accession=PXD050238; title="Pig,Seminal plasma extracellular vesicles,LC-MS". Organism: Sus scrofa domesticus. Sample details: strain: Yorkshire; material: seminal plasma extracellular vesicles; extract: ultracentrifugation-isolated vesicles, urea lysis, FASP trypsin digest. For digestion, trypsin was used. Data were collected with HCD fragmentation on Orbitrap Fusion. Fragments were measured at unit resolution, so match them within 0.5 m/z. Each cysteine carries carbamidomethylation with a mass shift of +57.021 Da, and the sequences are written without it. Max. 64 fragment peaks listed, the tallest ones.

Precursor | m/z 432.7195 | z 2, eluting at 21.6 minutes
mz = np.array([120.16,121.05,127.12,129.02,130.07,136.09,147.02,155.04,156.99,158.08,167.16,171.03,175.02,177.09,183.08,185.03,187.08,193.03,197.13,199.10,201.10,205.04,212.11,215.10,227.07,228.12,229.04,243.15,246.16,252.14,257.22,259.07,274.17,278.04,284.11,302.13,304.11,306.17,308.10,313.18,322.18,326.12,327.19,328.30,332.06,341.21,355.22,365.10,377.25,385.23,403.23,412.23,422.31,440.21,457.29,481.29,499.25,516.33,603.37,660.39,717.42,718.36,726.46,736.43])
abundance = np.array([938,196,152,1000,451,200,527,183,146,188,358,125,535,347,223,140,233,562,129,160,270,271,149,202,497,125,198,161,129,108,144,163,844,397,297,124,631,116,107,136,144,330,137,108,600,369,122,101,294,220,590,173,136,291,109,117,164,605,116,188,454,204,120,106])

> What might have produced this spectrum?
FGGPEVMK (99%)

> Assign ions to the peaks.
129.02 = y1-18, 147.02 = y1, 177.09 = a2, 187.08 = b2-18, 205.04 = b2, 278.04 = y2, 302.13 = y5^2, 377.25 = y3, 603.37 = y5, 660.39 = y6, 717.42 = y7

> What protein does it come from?
Quinone oxidoreductase (CRYZ, Q0MVN8), residues 16 to 23.

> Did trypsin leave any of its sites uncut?
Zero.